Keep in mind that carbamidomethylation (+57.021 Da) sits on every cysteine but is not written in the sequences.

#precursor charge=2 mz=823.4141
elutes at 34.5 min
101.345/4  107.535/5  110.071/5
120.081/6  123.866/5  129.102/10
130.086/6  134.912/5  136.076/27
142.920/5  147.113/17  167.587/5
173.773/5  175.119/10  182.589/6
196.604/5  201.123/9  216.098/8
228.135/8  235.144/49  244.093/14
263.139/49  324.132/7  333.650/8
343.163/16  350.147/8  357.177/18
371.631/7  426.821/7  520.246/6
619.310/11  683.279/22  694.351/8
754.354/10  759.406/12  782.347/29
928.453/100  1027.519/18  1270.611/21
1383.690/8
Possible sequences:
1. VYINEVPHDDAFVK (confidence 90%)
Mods: none | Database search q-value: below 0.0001 | Measured neutral mass: 1644.814 Da
Peaks accounted for:
  110.071 imm. H
  120.081 imm. F
  129.102 y(1)-H2O
  130.086 y(1)-NH3
  136.076 imm. Y
  147.113 y(1)
  216.098 internal NE-CO
  228.135 internal IN
  235.144 a(2)
  244.093 internal NE
  263.139 b(2)
  343.163 internal NEV
  350.147 internal PHD
  357.177 internal INE
  619.310 b(5)
  683.279 internal PHDDAF
  928.453 y(8)
  1027.519 y(9)
  1270.611 y(11)
  1383.690 y(12)

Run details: Sample from Prevotella intermedia ATCC 25611 = DSM 20706. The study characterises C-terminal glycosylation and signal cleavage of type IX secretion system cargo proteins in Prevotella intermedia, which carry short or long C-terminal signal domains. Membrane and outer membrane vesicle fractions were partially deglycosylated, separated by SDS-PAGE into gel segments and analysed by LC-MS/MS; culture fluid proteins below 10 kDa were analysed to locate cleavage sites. For digestion, trypsin was used. Acquisition was done on Orbitrap Fusion Lumos.